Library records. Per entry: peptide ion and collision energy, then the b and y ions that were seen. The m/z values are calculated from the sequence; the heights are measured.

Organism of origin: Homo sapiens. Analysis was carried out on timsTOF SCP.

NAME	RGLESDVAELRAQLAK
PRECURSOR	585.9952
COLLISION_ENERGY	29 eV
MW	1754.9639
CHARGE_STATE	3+
peak_mz, rel_int, ion
218.150, 52, y2
327.214, 42, b3
331.234, 42, y3
379.196, 70, b7^2
400.261, 48, y7^2
414.714, 42, b8^2
456.257, 29, b4
459.293, 19, y4
464.782, 65, y8^2
479.235, 52, b9^2
530.330, 40, y5
543.289, 43, b5
549.835, 89, y10^2
613.828, 36, b11^2
649.347, 42, b12^2
650.865, 59, y12^2
658.315, 100, b6
686.431, 19, y6
713.376, 68, b13^2
757.384, 26, b7
769.918, 65, b14^2
771.928, 23, y14^2
799.515, 31, y7
800.439, 40, y15^2
805.436, 50, b15^2
828.421, 33, b8
928.557, 14, y8
957.464, 36, b9
999.595, 13, y9
1070.548, 34, b10
$$$$

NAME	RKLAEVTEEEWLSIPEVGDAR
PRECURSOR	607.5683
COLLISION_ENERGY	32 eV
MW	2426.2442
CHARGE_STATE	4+
peak_mz, rel_int, ion
246.156, 54, y2
372.188, 72, y7^2
418.204, 46, y4
428.730, 45, y8^2
517.273, 32, y5
528.788, 50, y10^2
593.309, 43, b10^2
598.367, 38, b5
646.315, 25, y6
686.349, 53, y12^2
697.436, 43, b6
742.891, 52, b12^2
743.368, 100, y7
786.407, 35, b13^2
798.483, 23, b7
856.452, 13, y8
927.526, 37, b8
943.484, 23, y9
955.997, 51, b16^2
1015.489, 27, y18^2
1185.611, 21, b10
1242.648, 25, y11
$$$$

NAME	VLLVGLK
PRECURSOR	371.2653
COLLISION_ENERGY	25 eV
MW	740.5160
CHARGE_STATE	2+
peak_mz, rel_int, ion
213.160, 14, b2
260.197, 15, y2
317.218, 35, y3
416.287, 66, y4
529.371, 61, y5
642.455, 100, y6
$$$$

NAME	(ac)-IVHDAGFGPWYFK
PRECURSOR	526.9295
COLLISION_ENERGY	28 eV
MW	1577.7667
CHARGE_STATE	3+
peak_mz, rel_int, ion
578.293, 69, b5
643.304, 45, b11^2
643.324, 62, y4
740.377, 100, y5
782.383, 65, b7
797.398, 84, y6
$$$$

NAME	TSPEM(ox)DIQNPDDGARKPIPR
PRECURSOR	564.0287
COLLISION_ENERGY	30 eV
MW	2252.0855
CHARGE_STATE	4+
peak_mz, rel_int, ion
447.785, 37, y8^2
505.299, 22, y9^2
611.339, 100, y11^2
668.360, 74, y12^2
677.245, 50, b6
732.389, 29, y13^2
790.329, 29, b7
$$$$